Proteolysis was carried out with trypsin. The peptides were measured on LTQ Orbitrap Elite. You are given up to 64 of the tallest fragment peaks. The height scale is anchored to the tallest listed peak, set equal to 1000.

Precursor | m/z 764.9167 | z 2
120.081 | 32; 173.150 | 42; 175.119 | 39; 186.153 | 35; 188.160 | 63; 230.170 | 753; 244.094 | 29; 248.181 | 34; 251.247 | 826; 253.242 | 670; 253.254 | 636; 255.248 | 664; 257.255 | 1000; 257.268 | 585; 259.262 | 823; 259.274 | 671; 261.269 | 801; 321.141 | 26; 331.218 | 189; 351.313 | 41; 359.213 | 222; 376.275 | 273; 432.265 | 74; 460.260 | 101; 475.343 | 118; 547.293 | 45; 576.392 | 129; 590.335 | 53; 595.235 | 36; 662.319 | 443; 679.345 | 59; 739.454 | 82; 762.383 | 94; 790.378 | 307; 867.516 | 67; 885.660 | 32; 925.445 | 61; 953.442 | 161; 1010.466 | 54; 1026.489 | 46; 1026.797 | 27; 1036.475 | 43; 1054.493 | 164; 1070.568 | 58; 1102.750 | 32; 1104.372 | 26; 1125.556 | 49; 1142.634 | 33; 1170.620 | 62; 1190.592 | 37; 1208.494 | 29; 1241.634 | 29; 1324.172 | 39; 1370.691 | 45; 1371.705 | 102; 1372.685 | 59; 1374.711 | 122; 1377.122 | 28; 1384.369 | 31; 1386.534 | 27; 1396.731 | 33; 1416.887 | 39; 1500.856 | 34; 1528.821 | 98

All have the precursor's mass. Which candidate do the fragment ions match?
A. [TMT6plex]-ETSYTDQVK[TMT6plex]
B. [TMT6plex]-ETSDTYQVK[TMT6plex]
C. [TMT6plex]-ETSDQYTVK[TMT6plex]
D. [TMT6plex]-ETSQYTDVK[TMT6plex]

[TMT6plex]-ETSDQYTVK[TMT6plex], labeled C. Matching b and y ions: 7 for A, 9 for B, 13 for C and 7 for D.

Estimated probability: 0.99
Labelled peaks: y1 at 376.275, y2 at 475.343, y3 at 576.392, y4 at 739.454, y5 at 867.516, y8 at 1170.620, b1 at 359.213, b2 at 460.260, b3 at 547.293, b4 at 662.319, b5 at 790.378, b6 at 953.442, b7 at 1054.493, b7-H2O at 1036.475, a1 at 331.218, a2 at 432.265, a5 at 762.383, a6 at 925.445, a7 at 1026.489, precursor at 1528.821, cleaved tag at 230.170